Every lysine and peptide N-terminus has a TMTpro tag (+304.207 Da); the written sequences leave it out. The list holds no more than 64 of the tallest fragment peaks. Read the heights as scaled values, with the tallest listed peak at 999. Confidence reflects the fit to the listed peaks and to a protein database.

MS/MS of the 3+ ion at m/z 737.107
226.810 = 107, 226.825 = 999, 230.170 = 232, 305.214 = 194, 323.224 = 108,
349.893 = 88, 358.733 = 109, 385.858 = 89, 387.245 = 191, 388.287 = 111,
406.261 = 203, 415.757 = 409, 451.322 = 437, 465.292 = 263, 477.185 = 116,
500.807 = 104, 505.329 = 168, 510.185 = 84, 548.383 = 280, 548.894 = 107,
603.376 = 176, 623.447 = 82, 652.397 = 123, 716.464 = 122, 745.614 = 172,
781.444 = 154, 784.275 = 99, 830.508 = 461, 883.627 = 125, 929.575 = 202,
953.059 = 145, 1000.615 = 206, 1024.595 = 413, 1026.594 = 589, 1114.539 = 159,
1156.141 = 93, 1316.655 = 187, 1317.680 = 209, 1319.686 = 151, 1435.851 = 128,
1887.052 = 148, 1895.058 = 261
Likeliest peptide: TVFESMDLVKK
Probability correct: 99%
PTMs: only the fixed ones | Share of listed intensity explained: 21% | Bonds covered: 7 of 10 | From protein: Uncharacterized protein (Bd0794, Q6MPQ3) | Location: 317-327 | Neutral mass: 2208.299 Da | Stretches of unproven order: S5-D7, L8-V9
Peak labels:
intact tag 305.21
b1 406.26
y1 451.32
b2 505.33
y4(2+) 548.38
b3 652.40
b4 781.44
y2 883.63
b7 1114.54

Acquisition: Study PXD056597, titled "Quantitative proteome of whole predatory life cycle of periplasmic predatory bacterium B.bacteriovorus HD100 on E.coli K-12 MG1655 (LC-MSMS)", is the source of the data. Organism(s): Bdellovibrio bacteriovorus HD100. Conditions of this sample: strain: HD100 and K-12 MG1655; material: cell pellet; genotype: wild type; medium: Ca/HEPES buffer. Proteins were cut into peptides with trypsin. Tandem mass spectra were obtained on Orbitrap Fusion Lumos.